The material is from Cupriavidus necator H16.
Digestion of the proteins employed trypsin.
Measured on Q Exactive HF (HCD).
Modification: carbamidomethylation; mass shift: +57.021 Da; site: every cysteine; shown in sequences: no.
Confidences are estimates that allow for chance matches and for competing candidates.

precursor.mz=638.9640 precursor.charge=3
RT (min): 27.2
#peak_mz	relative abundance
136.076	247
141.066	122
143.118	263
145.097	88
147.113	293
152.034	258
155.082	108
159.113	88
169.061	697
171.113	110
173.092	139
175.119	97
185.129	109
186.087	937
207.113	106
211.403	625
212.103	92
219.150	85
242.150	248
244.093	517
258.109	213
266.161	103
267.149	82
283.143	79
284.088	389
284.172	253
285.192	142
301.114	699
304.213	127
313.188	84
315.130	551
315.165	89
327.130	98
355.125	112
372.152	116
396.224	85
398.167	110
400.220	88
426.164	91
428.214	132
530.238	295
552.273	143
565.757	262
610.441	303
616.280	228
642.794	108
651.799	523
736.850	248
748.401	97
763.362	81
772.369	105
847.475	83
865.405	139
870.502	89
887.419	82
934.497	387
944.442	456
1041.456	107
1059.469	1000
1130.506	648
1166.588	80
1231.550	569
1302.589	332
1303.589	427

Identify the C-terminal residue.
Lysine [K].

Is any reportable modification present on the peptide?
Yes, the peptide is modified: deamidation on N11.

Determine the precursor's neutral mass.
The m/z less the proton mass (1.00728), all multiplied by 3, is 1913.870 Da.

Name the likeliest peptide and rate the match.
GQDAAGIATAN[Deamidated]GSTFHMHK
Probability: 99%

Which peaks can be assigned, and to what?
1059.469 is y9, 186.087 is b2, 301.114 is b3, 169.061 is b2-NH3, 1130.506 is y10, 1231.550 is y11, 315.130 is int QDA, 651.799 is y12²⁺, 244.093 is int QD, 944.442 is y8, 1303.589 is y12 isotope, 284.088 is b3-NH3, 1302.589 is y12, 530.238 is y9²⁺, 147.113 is y1, 143.118 is int GI-CO, 565.757 is y10²⁺, 284.172 is y2, 736.850 is y14²⁺, 242.150 is int AGI, 616.280 is y11²⁺, 258.109 is int DAA, 552.273 is y4, 865.405 is y17²⁺, 173.092 is int AT, 372.152 is b4, 355.125 is b4-NH3, 171.113 is int GI, 185.129 is int IA, 642.794 is y12-H2O²⁺, 155.082 is int AT-H2O, 1041.456 is y9-H2O, 772.369 is y15²⁺, 266.161 is y2-H2O, 426.164 is b5-NH3, 145.097 is int AT-CO, 313.188 is int AAGI, 887.419 is y7, 763.362 is y15-H2O²⁺